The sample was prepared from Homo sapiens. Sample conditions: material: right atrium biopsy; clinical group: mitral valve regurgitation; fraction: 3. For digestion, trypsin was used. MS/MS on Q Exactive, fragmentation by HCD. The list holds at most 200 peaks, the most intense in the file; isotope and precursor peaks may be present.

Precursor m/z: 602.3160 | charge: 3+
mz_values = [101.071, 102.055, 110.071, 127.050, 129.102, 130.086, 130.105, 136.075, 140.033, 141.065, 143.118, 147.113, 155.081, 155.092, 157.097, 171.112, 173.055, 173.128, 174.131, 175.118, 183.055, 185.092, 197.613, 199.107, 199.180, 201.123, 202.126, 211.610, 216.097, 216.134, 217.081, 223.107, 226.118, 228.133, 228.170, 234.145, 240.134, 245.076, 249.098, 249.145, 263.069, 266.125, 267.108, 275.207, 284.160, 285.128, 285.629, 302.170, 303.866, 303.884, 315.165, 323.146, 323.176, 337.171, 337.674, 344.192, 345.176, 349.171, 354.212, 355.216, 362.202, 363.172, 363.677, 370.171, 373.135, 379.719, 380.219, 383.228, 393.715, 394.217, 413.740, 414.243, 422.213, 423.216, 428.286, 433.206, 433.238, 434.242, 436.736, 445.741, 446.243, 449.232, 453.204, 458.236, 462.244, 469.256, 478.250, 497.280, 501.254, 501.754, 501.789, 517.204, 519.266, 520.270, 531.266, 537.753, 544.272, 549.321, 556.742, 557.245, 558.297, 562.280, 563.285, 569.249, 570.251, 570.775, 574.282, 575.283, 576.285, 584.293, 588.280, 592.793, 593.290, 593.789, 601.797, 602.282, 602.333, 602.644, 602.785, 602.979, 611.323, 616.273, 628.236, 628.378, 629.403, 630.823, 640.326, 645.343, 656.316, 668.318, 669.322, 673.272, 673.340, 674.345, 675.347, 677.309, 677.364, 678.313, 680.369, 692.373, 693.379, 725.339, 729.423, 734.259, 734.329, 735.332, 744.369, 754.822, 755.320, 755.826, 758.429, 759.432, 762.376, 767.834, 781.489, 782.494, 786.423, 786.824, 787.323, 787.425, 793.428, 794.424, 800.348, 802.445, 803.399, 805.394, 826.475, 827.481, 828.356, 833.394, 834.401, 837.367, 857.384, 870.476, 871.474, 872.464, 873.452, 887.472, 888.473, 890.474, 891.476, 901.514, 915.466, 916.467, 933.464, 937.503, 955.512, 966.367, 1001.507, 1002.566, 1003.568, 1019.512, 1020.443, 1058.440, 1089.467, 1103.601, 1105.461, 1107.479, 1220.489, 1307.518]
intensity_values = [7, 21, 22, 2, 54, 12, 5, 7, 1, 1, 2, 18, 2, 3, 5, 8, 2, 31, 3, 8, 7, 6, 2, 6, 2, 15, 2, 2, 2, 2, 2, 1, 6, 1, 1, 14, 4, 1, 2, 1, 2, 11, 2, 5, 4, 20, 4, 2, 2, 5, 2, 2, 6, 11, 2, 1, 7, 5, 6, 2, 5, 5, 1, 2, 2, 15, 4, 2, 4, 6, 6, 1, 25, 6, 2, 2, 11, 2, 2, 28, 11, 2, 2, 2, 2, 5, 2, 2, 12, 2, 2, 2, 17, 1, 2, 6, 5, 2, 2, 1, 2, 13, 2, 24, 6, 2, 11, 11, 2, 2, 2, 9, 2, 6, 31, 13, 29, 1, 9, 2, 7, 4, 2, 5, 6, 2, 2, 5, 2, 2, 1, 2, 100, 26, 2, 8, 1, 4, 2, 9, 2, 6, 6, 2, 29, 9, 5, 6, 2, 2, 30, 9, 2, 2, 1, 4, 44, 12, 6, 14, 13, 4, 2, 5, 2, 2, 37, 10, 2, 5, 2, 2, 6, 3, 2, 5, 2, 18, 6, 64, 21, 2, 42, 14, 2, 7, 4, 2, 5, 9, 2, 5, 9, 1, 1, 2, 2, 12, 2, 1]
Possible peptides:
1. ARAYGPGIEPTGNM(ox)VKK (confidence 99%)
Modified residues: oxidation on M14
Molecular formula: C78H129N23O24S
Precursor mass error: -2.2 ppm
Backbone bonds with an ion: 9 of 16
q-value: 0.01
Protein: Filamin-A (FLNA, P21333)
Location: 284-300
Neutral mass: 1803.926 Da
Order taken from the database: A1-Y4, P6-G7, G12-V15
Fragment ions:
102.055: immonium E
129.102: y1-H2O
130.086: y1-NH3
130.105: y1-H2O M+1
136.075: immonium Y
147.113: y1
275.207: y2
337.171: b7++
337.674: b7++ M+1
370.171: int(PTGN)
393.715: b8++
413.740: y8-CH4SO++
414.243: y8-CH4SO++ M+1
436.736: y8-H2O++
445.741: y8++
446.243: y8++ M+1
449.232: b9-H2O++
458.236: b9++
462.244: b4
501.254: b5-H2O
517.204: int(PTGNM(ox))
519.266: b5
520.270: b5 M+1
616.273: int(PTGNM(ox)V)
628.378: y6-CH4SO
645.343: a7
656.316: b7-NH3
673.340: b7
674.345: b7 M+1
675.347: b7 M+2
692.373: y6
693.379: y6 M+1
729.423: y7-CH4SO
758.429: a8
759.432: a8 M+1
786.423: b8
787.425: b8 M+1
793.428: y7
826.475: y8-CH4SO
827.481: y8-CH4SO M+1
872.464: y8-H2O
873.452: y8-NH3
887.472: a9
888.473: a9 M+1
890.474: y8
891.476: y8 M+1
915.466: b9
916.467: b9 M+1
955.512: y9-CH4SO
1001.507: y9-H2O
1019.512: y9